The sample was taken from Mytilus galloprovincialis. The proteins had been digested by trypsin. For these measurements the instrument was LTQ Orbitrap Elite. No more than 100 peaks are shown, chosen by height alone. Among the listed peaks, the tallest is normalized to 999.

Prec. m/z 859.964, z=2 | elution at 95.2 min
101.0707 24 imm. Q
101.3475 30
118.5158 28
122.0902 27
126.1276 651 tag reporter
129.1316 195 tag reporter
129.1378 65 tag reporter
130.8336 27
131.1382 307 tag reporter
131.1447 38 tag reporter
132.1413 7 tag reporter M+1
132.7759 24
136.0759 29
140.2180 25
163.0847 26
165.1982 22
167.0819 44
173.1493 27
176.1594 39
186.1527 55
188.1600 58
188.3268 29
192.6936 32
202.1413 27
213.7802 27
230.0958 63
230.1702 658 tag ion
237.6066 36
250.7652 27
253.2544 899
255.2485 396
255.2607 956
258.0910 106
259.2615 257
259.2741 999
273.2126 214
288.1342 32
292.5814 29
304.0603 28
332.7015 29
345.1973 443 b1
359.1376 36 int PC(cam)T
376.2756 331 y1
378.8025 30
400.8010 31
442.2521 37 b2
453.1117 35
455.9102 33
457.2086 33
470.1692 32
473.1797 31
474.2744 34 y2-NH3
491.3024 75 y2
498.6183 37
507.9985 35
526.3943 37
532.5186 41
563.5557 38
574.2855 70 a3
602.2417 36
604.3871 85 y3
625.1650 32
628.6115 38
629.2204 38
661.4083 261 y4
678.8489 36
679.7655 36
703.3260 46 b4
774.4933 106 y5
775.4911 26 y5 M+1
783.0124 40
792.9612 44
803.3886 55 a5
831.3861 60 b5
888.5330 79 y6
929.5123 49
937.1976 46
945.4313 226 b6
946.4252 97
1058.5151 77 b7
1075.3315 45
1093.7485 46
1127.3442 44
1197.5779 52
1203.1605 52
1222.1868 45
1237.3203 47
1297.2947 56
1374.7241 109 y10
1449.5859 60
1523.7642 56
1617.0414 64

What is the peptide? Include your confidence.
(tmt)-DPC(cam)TQNIGLDK(tmt) (99%)